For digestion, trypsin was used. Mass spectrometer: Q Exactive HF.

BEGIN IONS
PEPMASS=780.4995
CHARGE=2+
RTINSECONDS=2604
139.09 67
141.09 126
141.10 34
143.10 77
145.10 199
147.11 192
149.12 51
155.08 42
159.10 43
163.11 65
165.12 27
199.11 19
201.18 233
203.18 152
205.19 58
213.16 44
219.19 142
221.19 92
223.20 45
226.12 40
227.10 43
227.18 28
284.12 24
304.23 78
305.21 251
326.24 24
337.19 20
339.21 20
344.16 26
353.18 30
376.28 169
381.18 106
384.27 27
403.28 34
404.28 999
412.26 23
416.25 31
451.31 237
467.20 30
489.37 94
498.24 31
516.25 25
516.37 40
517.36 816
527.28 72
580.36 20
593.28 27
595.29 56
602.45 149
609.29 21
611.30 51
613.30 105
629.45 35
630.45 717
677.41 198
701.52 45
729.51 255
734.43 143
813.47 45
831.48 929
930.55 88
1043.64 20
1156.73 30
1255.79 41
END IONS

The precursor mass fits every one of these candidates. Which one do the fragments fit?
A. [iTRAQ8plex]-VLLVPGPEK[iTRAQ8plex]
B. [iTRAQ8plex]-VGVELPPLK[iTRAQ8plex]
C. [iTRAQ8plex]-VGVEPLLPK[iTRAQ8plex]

A, that is, [iTRAQ8plex]-VLLVPGPEK[iTRAQ8plex]. Tally of matched b and y ions: 13 for A, 3 for B and 3 for C.

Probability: 0.99
Fragment annotation: 404.28 is b1, 831.48 is y5, 517.36 is b2, 630.45 is b3, 729.51 is b4, 305.21 is whole tag, 451.31 is y1, 677.41 is y3, 376.28 is a1, 602.45 is a3, 734.43 is y4, 381.18 is internal PGPE, 489.37 is a2, 930.55 is y6, 701.52 is a4, 813.47 is y5-H2O, 213.16 is internal LV, 227.10 is internal PE, 155.08 is internal PG, 416.25 is y5++, 1156.73 is y8, 227.18 is internal LL, 326.24 is internal LLV, 284.12 is internal GPE, 580.36 is y2, 1043.64 is y7, 199.11 is internal PE-CO